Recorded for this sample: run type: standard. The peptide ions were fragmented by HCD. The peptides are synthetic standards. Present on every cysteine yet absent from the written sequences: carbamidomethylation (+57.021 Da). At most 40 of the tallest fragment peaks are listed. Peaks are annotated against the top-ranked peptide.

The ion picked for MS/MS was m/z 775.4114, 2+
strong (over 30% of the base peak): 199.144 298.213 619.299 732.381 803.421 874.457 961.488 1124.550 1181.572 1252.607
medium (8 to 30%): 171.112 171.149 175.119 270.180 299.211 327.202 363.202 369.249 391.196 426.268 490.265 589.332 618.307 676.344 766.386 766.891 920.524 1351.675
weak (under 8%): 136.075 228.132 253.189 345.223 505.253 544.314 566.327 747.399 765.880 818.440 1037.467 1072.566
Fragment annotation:
- imm Y, 136.075
- int VA, 171.112
- a2, 171.149
- y1, 175.119
- b2, 199.144
- int LN, 228.132
- int VVA, 270.180
- b3, 298.213
- int VVAG, 327.202
- y3, 345.223
- b4, 369.249
- int VAGY, 391.196
- b5, 426.268
- y4, 505.253
- b6, 589.332
- y5, 619.299
- y13^2, 676.344
- y6, 732.381
- b8, 747.399
- precursor-NH3^2, 766.891
- y7, 803.421
- b9, 818.440
- y8, 874.457
- y9, 961.488
- y10, 1124.550
- y11, 1181.572
- y12, 1252.607
- y13, 1351.675
Call: VVVAGYSAALNCAVR
Posterior probability: 99%
Close rivals: -
Modified residues: only the fixed ones | Calculated monoisotopic mass: 1548.8082 Da | Intensity explained: 88% | Bond coverage: 12 of 14 | Measured neutral mass: 1548.808 Da